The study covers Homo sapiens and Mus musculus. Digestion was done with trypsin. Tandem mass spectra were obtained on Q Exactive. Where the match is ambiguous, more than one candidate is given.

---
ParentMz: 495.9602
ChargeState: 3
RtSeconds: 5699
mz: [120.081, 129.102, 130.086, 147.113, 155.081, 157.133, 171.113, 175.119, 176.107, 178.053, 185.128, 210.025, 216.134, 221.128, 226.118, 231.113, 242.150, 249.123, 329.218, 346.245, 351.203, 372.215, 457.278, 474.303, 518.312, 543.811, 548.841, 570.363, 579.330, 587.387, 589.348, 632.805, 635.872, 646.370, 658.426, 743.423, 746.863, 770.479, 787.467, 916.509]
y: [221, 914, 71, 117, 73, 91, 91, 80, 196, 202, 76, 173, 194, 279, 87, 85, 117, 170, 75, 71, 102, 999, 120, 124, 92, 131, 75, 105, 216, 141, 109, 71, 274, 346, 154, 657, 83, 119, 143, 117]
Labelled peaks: 129.102 is y1-H2O | 130.086 is y1-NH3 | 147.113 is y1 | 216.134 is b2 | 242.150 is int LAG | 329.218 is b3 | 346.245 is y3 | 457.278 is b5 | 474.303 is y4 | 543.811 is y10++ | 570.363 is b6 | 579.330 is y11++ | 587.387 is y5 | 635.872 is y12++ | 658.426 is y6 | 787.467 is y7 | 916.509 is y8
ID: SKLAGLEEALQKAK (prob. 0.99)
Modified residues: none; Chemical formula: C65H116N18O21; Precursor error: +1.7 ppm; Explained intensity: 41%; Precursor neutral mass: 1484.859 Da